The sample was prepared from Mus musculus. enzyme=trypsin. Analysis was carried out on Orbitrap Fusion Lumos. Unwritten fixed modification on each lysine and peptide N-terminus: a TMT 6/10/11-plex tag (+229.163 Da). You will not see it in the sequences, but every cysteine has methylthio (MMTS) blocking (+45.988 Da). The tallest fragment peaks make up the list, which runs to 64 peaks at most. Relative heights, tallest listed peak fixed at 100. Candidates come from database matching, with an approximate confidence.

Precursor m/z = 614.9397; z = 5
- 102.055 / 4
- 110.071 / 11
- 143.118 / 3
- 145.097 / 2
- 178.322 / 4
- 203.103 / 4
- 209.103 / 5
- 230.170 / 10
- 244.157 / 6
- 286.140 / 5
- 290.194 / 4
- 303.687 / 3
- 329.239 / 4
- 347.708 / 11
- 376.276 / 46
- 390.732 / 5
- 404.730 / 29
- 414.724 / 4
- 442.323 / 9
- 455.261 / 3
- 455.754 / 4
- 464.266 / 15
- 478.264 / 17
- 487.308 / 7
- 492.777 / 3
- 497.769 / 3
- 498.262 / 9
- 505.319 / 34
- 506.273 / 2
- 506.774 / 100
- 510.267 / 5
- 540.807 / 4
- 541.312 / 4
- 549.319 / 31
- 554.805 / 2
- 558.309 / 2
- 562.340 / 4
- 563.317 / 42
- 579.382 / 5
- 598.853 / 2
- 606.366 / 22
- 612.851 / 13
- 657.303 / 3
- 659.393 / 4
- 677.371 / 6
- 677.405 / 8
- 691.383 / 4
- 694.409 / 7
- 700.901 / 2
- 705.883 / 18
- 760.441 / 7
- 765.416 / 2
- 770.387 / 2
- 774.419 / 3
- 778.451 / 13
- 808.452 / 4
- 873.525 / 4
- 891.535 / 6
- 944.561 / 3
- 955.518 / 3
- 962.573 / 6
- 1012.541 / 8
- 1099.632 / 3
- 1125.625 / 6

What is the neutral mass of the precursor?
That works out to 3069.662 Da: (m/z − 1.00728) × 5.

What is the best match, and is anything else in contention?
VIHDNFGIVEGLM[+15.9949]TTVHAITATQ[+0.9840]K
Confidence: firm, 99%

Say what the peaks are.
376.276 [y1], 505.319 [y2], 606.366 [y3], 303.687 [y3²⁺], 677.405 [y4], 778.451 [y5], 891.535 [y6], 962.573 [y7], 1099.632 [y8], 700.901 [y11²⁺], 774.419 [y12²⁺], 329.239 [b1], 442.323 [b2], 579.382 [b3], 290.194 [b3²⁺], 694.409 [b4], 347.708 [b4²⁺], 808.452 [b5], 404.730 [b5²⁺], 955.518 [b6], 478.264 [b6²⁺], 1012.541 [b7], 506.774 [b7²⁺], 1125.625 [b8], 563.317 [b8²⁺], 612.851 [b9²⁺], 677.371 [b10²⁺], 705.883 [b11²⁺], 487.308 [y2-H2O], 659.393 [y4-H2O], 760.441 [y5-H2O], 873.525 [y6-H2O], 944.561 [y7-H2O], 541.312 [y8-H2O²⁺], 765.416 [y12-H2O²⁺], 497.769 [b7-H2O²⁺], 498.262 [b7-NH3²⁺], 554.805 [b8-NH3²⁺], 203.103 [int(TT)], 209.103 [int(HA)], 286.140 [int(VEG)], 102.055 [immonium E], 110.071 [immonium H], 230.170 [intact tag]

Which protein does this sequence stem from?
Glyceraldehyde-3-phosphate dehydrogenase (Gapdh, P16858), residues 161 to 184 (shared; other genes: 2).

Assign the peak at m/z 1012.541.
At m/z 1012.541: b7, corresponding to the first 7 residues (VIHDNFG), charge 1+.

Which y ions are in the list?
y1, y2, y3, y4, y5, y6, y7, y8, y11 and y12.

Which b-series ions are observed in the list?
b1, b2, b3, b4, b5, b6, b7, b8, b9, b10 and b11.